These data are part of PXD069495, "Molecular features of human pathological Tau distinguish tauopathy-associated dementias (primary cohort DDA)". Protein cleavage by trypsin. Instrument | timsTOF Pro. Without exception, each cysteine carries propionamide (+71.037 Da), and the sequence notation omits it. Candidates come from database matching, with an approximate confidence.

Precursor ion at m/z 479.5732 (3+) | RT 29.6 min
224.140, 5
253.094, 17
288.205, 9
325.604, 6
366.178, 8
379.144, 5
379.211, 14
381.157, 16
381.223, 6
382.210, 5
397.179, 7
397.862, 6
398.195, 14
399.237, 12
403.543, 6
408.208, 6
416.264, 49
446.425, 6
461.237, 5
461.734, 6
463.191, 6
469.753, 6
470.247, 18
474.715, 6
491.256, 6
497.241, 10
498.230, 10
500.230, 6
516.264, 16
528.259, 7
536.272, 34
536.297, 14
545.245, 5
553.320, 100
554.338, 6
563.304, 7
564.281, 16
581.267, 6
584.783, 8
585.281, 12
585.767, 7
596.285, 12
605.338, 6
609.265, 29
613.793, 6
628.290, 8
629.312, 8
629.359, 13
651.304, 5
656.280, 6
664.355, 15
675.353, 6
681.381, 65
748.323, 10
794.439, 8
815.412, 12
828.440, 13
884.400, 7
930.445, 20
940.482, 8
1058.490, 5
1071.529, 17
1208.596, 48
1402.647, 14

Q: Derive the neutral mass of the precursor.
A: The expression (m/z − 1.00728) × 3 evaluates to 1435.698 Da.

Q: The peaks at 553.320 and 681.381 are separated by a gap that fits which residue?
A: A residue mass of 128.059, that of glutamine (Q), matches the observed gap of 128.061.

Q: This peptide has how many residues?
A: The peptide is 11 residues long.

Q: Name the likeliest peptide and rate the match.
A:
1. DLHDQFQHQLR, very high

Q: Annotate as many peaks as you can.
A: y4 = 553.320; y5 = 681.381; y3 = 416.264; y9 = 1208.596; y8(2+) = 536.272; b5 = 609.265; y7-17(2+) = 470.247; y8 = 1071.529; HD internal = 253.094; y5-17 = 664.355; y4-17 = 536.297; HQL internal = 379.211; y6 = 828.440; y3-17 = 399.237; y9-17(2+) = 596.285; y2 = 288.205; b3 = 366.178; b7 = 884.400; a5 = 581.267; b4-18 = 463.191

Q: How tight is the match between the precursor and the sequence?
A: By calculation the m/z is 479.5725, which means an error of +1.5 ppm.

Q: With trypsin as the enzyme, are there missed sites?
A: No missed sites.

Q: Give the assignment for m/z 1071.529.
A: m/z 1071.529 corresponds to y8, i.e. the last 8 residues (DQFQHQLR), charge 1+.

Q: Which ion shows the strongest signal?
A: The ion observed at m/z 553.320 is y4. It represents the last 4 residues (HQLR), charge 1+.